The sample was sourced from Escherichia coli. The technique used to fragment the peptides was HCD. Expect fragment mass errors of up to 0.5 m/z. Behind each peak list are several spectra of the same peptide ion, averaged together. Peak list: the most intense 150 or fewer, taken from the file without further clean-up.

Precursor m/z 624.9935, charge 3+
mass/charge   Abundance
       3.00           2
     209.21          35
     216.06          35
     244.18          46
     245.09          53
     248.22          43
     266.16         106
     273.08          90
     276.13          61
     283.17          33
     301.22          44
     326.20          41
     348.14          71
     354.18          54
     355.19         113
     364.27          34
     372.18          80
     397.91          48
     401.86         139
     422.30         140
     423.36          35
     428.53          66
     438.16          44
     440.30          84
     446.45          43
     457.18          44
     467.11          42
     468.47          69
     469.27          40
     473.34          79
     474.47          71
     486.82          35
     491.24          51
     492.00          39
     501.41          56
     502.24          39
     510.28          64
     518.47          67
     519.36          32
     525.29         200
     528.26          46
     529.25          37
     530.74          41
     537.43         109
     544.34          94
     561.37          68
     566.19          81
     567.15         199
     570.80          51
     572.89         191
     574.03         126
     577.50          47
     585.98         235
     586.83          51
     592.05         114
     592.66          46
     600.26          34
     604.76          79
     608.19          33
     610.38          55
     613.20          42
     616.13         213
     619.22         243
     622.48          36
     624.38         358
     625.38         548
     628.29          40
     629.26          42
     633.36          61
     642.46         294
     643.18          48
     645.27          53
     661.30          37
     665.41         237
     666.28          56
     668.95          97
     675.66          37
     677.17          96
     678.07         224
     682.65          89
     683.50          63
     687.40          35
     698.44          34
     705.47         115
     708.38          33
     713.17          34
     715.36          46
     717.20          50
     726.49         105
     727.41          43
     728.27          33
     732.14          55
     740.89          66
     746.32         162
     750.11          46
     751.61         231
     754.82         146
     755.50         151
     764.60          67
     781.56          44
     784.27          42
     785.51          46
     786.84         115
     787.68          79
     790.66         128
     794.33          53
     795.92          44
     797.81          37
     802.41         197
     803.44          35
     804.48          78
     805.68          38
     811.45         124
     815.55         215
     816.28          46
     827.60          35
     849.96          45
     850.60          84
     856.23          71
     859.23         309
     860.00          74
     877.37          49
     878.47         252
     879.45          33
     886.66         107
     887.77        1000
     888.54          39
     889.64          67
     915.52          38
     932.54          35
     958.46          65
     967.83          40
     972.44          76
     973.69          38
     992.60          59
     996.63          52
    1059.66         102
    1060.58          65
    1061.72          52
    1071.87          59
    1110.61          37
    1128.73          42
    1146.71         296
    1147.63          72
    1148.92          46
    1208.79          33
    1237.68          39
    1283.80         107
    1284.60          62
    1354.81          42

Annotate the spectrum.
y2 +L[Label:13C(6)]K (266.16); y4 +GV (422.30); y5 +D (537.43); y6 +Q (665.41); y7 +H (802.41); y7++ (401.86); y8 +I (915.52); y10 +SG (1059.66); y11 +S (1146.71); y12 +H (1283.80); y12++ (642.46); y13 +A (1354.81); y13++ (678.07); y14++ +F (751.61); y15++ +A (786.84); y15+++ (525.29); y16++ +G (815.55); y16+++ (544.34); y17++ +S (859.23); y18++ +G (887.77); y18+++ (592.05); b3 +VGS (244.18); b4 +G (301.22); b5 +A (372.18); b11 (958.46); b15++ (726.49); b16++ +G (754.82); y18-H2O++ (878.47); a4 (273.08); b14++ or y13-H2O++ (668.95); b16-NH3++ or b16-H2O++ (746.32); precursor-H2O+++ (619.22); y4 13C (423.36); y6 13C (666.28); y7 13C (803.44); y10 13C (1060.58); y11 13C (1147.63); y12 13C (1284.60)

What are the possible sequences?
VGSGAFAHSSGIHQDGVL[Label:13C(6)]K (99%)